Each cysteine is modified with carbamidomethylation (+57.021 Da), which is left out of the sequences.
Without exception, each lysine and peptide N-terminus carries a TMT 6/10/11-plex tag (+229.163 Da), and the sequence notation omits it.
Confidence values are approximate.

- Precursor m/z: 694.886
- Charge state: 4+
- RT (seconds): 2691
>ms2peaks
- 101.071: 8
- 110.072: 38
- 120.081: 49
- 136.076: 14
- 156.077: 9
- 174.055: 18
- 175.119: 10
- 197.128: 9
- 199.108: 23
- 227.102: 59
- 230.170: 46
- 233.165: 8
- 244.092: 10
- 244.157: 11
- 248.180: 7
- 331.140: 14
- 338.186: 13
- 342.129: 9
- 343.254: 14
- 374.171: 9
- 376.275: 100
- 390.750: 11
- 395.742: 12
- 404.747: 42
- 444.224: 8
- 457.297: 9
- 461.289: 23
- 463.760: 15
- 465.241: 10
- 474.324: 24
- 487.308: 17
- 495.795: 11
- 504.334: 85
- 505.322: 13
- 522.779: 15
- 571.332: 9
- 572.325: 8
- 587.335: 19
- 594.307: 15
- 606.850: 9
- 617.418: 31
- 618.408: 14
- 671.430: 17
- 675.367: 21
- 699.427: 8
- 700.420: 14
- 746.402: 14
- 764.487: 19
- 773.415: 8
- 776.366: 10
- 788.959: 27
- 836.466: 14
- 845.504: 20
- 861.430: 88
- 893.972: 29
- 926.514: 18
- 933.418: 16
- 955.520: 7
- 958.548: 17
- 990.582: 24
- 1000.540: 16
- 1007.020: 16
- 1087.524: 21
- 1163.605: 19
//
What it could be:
1. INW[+31.9898]ADPEINKDPEFLQK, 90%
Modified residues: dioxidation on W3; Chemical formula: C118[13C]12H201N26[15N]3O37; Monoisotopic mass: 2775.5052 Da; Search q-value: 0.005; Organism: Oceanidesulfovibrio marinus; Order not fixed by the main ion series: P6-E7, N9-K10, P12-E13
Fragment annotation: y1+ (376.275) | y2+ (504.334) | y3+ (617.418) | y4+ (764.487) | y6+ (990.582) | y6++ (495.795) | y9++ (788.959) | y10++ (845.504) | y12++ (958.548) | b1+ (343.254) | b2+ (457.297) | b3+ (675.367) | b4+ (746.402) | b5+ (861.430) | b7+ (1087.524) | b10++ (836.466) | b11++ (893.972) | b13++ (1007.020) | y2-NH3+ (487.308) | y2-NH3++ (244.157) | int PE-CO (199.108) | int PE (227.102) | int DPE (342.129) | int PEF (374.171) | int NKD (587.335) | int INKD (700.420) | int PEINKD (926.514) | Imm-Q (101.071) | Imm-F (120.081) | cleaved tag (230.170)

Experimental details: Sample origin: Oceanidesulfovibrio marinus. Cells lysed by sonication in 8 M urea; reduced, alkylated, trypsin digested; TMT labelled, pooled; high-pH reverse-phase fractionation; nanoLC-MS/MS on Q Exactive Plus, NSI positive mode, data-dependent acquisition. Experimental condition: run type: fraction series; strain: CS1; material: cells. Proteolytic enzyme: trypsin. The mass spectrometer used was Q Exactive Plus, with HCD as the fragmentation method.